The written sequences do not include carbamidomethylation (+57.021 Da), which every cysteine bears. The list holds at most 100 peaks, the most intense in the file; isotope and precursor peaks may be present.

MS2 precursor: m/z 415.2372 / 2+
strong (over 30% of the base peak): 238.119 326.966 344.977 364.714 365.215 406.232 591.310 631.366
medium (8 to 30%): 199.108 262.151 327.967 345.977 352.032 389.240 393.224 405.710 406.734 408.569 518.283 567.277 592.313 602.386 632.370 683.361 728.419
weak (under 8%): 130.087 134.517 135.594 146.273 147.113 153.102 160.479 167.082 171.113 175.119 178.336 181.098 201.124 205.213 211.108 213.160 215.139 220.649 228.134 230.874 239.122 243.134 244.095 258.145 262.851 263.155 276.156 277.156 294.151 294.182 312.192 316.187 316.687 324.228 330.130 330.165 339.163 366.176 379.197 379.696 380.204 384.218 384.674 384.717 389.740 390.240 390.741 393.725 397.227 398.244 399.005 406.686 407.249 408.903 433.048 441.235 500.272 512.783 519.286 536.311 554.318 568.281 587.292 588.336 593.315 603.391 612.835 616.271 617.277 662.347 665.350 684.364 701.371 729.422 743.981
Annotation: y1 +K 147.113, y2 +E 276.156, y3 +I 389.240, y4 +E 518.283, y5 +L 631.366, y5(2+) 316.187, y6 +P 728.419, y6(2+) 364.714, b2 +TP 199.108, b3 +L 312.192, b4 +E 441.235, b5 +I 554.318, b6 +E 683.361, y1-17 130.087, y2-18 258.145, y4-18 500.272, b2-18 181.098, b3-18 294.182, b5-18 536.311, b6-18 665.350, a2 171.113, prec-18(2+) 406.232, int(LE-28) 215.139, int(LE) 243.134, y5(2+) 13C 316.687, y6(2+) 13C 365.215, prec-18(2+) 13C 406.734, y4 13C 519.286, y5 13C 632.370, b6 13C 684.364, y6 13C 729.422
Candidate: TPLEIEK (confident)
Formula: C37H64N8O13 | Theoretical neutral mass: 828.4593 Da | Precursor mass error: +0.7 ppm | Intensity explained: 47% | Observed mass: 828.460 Da

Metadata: This one is from Staphylococcus aureus. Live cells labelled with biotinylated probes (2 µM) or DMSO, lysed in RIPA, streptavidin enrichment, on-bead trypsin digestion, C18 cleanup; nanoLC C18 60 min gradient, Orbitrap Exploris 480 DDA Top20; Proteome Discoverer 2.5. The protease here was trypsin. The fragments were produced by CID.